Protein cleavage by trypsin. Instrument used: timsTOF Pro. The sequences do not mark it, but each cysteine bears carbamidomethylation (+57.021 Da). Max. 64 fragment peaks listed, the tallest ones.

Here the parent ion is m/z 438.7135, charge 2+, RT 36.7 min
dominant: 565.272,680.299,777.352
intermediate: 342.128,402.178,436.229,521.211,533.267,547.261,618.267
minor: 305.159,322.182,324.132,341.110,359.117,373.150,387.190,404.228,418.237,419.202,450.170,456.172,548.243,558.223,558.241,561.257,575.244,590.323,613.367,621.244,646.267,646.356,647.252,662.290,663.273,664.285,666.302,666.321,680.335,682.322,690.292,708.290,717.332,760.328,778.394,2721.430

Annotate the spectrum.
{"y5": 680.299, "y6": 777.352, "y4": 565.272, "y3": 436.229, "internal PDE": 342.128, "y4-H2O": 547.261, "y6-NH3": 760.328, "y5-H2O": 662.290, "y2-NH3": 305.159, "y3-NH3": 419.202, "y5-NH3": 663.273, "y4-NH3": 548.243, "internal PDEN": 456.172, "internal DEN": 359.117, "internal DEN-H2O": 341.110}

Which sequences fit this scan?
VPDENFR 0.99

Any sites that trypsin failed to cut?
No missed cleavages.